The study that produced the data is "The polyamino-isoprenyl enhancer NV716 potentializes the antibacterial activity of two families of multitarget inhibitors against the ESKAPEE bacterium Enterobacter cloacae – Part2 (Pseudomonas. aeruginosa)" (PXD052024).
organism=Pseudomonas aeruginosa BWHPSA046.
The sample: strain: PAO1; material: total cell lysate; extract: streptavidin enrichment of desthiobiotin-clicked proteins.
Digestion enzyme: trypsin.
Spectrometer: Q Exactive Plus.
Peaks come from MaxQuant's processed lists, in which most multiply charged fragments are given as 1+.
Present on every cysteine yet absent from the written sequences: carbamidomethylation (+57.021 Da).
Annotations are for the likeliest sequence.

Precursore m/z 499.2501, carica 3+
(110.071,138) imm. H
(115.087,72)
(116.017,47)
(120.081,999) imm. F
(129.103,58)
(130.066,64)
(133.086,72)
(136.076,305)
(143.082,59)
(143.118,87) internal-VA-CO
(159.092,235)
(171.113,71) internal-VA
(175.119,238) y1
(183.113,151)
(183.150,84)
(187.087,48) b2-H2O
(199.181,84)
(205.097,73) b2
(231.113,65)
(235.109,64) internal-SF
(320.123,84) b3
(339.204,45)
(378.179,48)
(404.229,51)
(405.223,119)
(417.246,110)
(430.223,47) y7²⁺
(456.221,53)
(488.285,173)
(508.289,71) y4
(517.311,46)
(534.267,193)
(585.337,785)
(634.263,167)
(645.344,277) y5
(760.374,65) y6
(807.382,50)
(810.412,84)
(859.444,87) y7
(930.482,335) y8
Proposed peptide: FGDFVAVDHVSFR - very high, 99%
Mass error: +1.9 ppm; Intensity explained: 45%; Bond coverage: 8 of 12; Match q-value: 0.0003; Measured neutral mass: 1494.728 Da; Residues the ladder does not order: F1-G2, F4-V5, V10-F12